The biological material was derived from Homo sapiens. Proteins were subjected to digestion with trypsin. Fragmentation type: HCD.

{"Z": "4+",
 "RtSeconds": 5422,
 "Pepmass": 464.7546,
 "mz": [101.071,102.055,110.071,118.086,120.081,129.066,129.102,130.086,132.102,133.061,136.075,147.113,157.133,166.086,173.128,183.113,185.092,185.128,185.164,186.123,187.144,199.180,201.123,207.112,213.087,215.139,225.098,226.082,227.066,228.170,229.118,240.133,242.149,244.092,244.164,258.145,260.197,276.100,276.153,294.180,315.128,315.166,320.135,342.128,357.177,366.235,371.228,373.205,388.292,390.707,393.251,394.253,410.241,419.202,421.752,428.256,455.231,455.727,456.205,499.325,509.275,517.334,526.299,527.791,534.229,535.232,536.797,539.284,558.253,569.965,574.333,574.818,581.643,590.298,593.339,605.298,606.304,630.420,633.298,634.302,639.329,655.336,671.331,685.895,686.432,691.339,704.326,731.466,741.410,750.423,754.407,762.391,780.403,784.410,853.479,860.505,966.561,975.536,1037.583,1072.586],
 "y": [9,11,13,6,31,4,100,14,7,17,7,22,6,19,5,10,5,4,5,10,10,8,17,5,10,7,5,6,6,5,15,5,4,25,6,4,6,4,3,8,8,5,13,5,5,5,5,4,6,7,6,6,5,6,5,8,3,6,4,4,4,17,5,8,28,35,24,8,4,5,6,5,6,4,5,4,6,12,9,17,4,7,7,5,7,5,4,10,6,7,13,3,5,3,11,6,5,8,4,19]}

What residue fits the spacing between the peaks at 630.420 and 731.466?
Peak-to-peak difference 101.046; matches threonine (T), residue mass 101.048.

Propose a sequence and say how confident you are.
IDQEGKIPDETLEKLK
Certainty: secure, 99%

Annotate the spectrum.
Imm-Q = 101.071, Imm-E = 102.055, y1-H2O = 129.102, y1-NH3 = 130.086, y1 = 147.113, a2 = 201.123, b2 = 229.118, y2 = 260.197, int QEG = 315.128, int EGK = 315.166, int PDE = 342.128, b3 = 357.177, y6²⁺ = 366.235, int LEK = 371.228, y3 = 388.292, y7-H2O²⁺ = 421.752, y4-H2O = 499.325, y4 = 517.334, y9-H2O²⁺ = 527.791, y9²⁺ = 536.797, y15³⁺ = 581.643, y10²⁺ = 593.339, y5 = 630.420, b6 = 671.331, y12²⁺ = 685.895, y6 = 731.466, y13-H2O²⁺ = 741.410, y13²⁺ = 750.423, b7 = 784.410, y7 = 860.505, y8 = 975.536, y9 = 1072.586